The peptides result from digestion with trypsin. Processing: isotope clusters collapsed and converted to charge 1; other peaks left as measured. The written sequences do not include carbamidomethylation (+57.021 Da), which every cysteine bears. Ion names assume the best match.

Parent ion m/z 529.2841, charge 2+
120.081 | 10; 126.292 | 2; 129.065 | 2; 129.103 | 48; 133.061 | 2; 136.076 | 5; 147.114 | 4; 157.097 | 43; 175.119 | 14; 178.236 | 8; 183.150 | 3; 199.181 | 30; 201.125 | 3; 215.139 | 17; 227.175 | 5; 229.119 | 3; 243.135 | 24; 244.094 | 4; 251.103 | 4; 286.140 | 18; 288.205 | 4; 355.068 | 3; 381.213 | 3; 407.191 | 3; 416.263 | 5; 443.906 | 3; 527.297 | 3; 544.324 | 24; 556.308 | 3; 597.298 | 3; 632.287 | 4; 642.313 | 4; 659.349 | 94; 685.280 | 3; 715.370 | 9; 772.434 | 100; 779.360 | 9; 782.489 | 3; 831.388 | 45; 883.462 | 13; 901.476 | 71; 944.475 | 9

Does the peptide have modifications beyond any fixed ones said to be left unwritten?
Yes, the following: carbamylation on the N-terminus.

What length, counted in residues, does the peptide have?
The peptide is 8 residues long.

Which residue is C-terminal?
That is arginine (R).

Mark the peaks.
129.103 -> a(1) | 157.097 -> b(1) | 175.119 -> y(1) | 201.125 -> int. ID-CO | 215.139 -> int. EI-CO | 229.119 -> int. ID | 243.135 -> int. EI | 244.094 -> int. DQ | 286.140 -> b(2) | 288.205 -> y(2) | 381.213 -> b(3)-H2O | 416.263 -> y(3) | 527.297 -> y(4)-NH3 | 544.324 -> y(4) | 642.313 -> b(5) | 659.349 -> y(5) | 772.434 -> y(6) | 883.462 -> b(7) | 901.476 -> y(7)

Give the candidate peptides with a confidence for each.
[Carbamyl]-LEIDQQLR
Conf.: 85%
Could also be: something else (prob. 15%)

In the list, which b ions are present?
b1, b2, b5 and b7.

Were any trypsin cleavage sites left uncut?
Missed cleavages: none.

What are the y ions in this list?
y1, y2, y3, y4, y5, y6 and y7.